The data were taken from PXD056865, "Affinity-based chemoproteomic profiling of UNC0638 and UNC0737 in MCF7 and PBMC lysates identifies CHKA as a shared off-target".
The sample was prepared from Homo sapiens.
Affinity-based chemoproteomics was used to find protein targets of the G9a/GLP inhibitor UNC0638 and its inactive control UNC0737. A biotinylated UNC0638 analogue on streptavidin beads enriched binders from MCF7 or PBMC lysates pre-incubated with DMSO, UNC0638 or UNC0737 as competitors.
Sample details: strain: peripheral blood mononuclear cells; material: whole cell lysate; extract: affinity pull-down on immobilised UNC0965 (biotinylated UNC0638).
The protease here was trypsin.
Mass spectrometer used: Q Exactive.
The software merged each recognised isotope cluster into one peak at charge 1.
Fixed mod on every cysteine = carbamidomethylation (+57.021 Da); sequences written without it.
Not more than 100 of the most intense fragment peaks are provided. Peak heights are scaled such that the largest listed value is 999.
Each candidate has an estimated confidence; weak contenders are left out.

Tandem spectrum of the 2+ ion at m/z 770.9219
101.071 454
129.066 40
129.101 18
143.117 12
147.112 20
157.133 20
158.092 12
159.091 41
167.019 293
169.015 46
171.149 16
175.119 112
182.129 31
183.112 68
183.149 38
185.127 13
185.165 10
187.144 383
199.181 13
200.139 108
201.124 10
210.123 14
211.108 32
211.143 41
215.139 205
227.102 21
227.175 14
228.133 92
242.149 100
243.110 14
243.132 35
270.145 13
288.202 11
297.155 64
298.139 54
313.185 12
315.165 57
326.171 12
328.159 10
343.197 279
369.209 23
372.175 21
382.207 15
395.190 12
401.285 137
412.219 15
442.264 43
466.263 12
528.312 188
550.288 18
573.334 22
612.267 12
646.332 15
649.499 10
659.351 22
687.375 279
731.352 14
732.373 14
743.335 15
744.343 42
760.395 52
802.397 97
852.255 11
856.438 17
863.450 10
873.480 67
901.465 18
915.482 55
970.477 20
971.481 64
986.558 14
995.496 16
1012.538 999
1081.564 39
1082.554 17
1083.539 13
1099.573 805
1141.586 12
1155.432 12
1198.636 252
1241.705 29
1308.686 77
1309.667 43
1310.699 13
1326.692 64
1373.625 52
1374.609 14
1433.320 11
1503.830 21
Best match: TLQVSPLDNGDLIR, 99%
Chemical formula: C66H113N19O23; Calculated mass: 1539.8257 Da; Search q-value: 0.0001; Neutral mass: 1539.829 Da; Residues the ladder does not order: T1-L2, G10-D11
Assignments: 175.119 y1; 288.202 y2; 401.285 y3; 573.334 y5; 687.375 y6; 802.397 y7; 915.482 y8; 1012.538 y9; 1099.573 y10; 550.288 y10^2+; 1198.636 y11; 1326.692 y12; 215.139 b2; 343.197 b3; 442.264 b4; 158.092 y1-NH3; 1081.564 y10-H2O; 1082.554 y10-NH3; 1308.686 y12-H2O; 1309.667 y12-NH3; 326.171 b3-NH3; 187.144 a2; 183.149 int PL-CO; 199.181 int LI-CO; 200.139 int QV-CO; 211.143 int PL; 227.175 int LI; 228.133 int QV; 242.149 int LQ; 297.155 int QVS-H2O; 315.165 int QVS; 412.219 int QVSP; 101.071 imm(Q)